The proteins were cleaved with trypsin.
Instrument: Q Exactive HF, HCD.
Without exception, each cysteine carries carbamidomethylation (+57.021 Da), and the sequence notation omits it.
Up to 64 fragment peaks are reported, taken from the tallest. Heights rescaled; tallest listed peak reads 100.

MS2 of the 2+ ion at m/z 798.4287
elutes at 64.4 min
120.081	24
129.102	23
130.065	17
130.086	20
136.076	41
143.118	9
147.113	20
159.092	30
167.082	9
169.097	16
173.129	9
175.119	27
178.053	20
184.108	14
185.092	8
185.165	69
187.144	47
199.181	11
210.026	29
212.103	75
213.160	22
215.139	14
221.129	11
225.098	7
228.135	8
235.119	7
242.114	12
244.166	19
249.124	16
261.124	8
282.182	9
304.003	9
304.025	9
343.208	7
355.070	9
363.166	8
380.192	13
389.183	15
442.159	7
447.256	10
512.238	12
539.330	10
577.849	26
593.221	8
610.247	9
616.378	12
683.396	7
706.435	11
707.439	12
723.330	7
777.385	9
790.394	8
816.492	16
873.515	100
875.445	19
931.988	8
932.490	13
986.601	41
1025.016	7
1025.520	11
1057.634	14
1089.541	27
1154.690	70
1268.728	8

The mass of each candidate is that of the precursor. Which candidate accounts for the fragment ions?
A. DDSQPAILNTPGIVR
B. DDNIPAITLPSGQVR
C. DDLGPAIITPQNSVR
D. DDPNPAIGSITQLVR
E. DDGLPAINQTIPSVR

Answer: D (DDPNPAIGSITQLVR). Ion types: b and y; matched: 2 for A, 2 for B, 2 for C, 13 for D and 2 for E.

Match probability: 99%
Interpreted peaks:
y1: 175.119
y5: 616.378
y7: 816.492
y8: 873.515
y9: 986.601
y10: 1057.634
y11: 1154.690
y11(2+): 577.849
y12: 1268.728
y13(2+): 683.396
b4: 442.159
b6: 610.247
b7: 723.330
b6-NH3: 593.221
int PAI: 282.182
int PNPA: 380.192